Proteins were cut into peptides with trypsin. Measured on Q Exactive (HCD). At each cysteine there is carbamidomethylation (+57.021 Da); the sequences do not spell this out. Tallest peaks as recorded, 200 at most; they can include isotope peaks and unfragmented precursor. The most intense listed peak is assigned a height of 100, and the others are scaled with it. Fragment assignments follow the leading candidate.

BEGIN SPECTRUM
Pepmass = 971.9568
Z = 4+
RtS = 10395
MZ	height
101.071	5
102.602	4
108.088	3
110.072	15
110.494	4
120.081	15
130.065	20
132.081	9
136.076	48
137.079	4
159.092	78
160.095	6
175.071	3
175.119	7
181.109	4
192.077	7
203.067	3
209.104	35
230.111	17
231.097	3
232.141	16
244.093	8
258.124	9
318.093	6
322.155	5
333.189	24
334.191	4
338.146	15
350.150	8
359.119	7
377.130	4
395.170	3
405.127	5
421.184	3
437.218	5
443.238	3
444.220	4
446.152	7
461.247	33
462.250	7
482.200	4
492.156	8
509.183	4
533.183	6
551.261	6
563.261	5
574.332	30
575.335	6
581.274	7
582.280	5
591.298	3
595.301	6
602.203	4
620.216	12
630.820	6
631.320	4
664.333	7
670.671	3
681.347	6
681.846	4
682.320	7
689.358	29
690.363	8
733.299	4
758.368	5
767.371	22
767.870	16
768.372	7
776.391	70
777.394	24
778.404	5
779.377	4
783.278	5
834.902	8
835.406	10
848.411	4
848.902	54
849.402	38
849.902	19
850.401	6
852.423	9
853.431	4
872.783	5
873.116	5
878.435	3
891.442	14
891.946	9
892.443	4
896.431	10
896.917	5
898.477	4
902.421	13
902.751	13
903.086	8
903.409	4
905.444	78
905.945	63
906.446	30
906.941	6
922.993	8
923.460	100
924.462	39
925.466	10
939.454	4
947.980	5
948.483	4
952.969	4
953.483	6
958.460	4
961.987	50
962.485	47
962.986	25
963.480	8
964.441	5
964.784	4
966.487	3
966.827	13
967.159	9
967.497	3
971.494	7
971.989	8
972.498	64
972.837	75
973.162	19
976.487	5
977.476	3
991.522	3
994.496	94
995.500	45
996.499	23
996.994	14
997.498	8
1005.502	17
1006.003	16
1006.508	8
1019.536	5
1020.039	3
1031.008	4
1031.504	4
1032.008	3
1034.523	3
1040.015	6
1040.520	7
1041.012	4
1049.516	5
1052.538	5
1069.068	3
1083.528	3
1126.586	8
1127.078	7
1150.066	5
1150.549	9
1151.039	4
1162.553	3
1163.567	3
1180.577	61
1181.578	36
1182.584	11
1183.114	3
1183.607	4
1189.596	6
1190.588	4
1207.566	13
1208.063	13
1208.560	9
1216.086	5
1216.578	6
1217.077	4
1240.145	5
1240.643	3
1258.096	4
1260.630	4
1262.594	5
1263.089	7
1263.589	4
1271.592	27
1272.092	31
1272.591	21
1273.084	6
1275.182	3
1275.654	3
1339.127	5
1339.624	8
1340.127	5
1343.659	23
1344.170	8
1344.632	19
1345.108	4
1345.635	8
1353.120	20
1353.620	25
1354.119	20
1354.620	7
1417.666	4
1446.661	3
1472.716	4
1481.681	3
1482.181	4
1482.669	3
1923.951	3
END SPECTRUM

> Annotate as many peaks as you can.
y1	175.12
y2	232.14
y3	333.19
y4	461.25
y5	574.33
y6	689.36
y7	776.39
y8	923.46
y9	994.50
y10	1180.58
b2	209.10
b3	338.15
b4	395.17
b5	482.20
b6	581.27
b7	682.32
b9	852.42
b10	939.45
b11	1052.54
b12	1189.60
b12++	595.30
b13	1260.63
b13++	630.82
b14++	681.35
b16++	767.37
b17++	848.90
b18++	905.44
b19++	961.99
b20++	1005.50
b20+++	670.67
b24++	1207.57
b25++	1271.59
b26++	1353.12
b26+++	902.42
b27+++	964.44
b28++	1481.68
y4-H2O	443.24
y4-NH3	444.22
y9-H2O	976.49
y9-NH3	977.48
b6-H2O	563.26
b11-H2O	1034.52
b18-H2O++	896.43
b21-H2O++	1040.02
b22-H2O++	1083.53
b25-H2O++	1262.59
a2	181.11
int SS	175.07
int SD	203.07
int DQ	244.09
int WA	258.12
int SDD	318.09
int YW-CO	322.16
int YW	350.15
int DDQ	359.12
int SSSD	377.13
int SSDD	405.13
int YWA	421.18
int SDDQ	446.15
Imm-Q	101.07
Imm-H	110.07
Imm-F	120.08
Imm-Y	136.08
Imm-W	159.09
Imm-Y isotope	137.08
Imm-W isotope	160.10
y3 isotope	334.19
y4 isotope	462.25
y5 isotope	575.34
b6 isotope	582.28
b13++ isotope	631.32
b14++ isotope	681.85
y6 isotope	690.36
b16++ isotope	767.87
b16++ 2nd isotope	768.37
y7 isotope	777.39
y7 2nd isotope	778.40
b17++ isotope	849.40
b17++ 2nd isotope	849.90
b17++ 3rd isotope	850.40
b9 isotope	853.43
b26+++ isotope	902.75
b26+++ 2nd isotope	903.09
b18++ isotope	905.95
b18++ 2nd isotope	906.45
b18++ 3rd isotope	906.94
y8 isotope	924.46
y8 2nd isotope	925.47
b19++ isotope	962.49
b19++ 2nd isotope	962.99
b19++ 3rd isotope	963.48
y9 isotope	995.50
y9 2nd isotope	996.50
y9 3rd isotope	997.50
b20++ isotope	1006.00
b20++ 2nd isotope	1006.51
b21-H2O++ isotope	1040.52
y10 isotope	1181.58
y10 2nd isotope	1182.58
b24++ isotope	1208.06
b24++ 2nd isotope	1208.56
b25-H2O++ isotope	1263.09
b25-H2O++ 2nd isotope	1263.59
b25++ isotope	1272.09
b25++ 2nd isotope	1272.59
b25++ 3rd isotope	1273.08
b26++ isotope	1353.62
b26++ 2nd isotope	1354.12
b26++ 3rd isotope	1354.62
b28++ isotope	1482.18

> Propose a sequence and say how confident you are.
1. AHEGSVTGLSLHATGDYLLSSSDDQYWAFSDIQTGR, high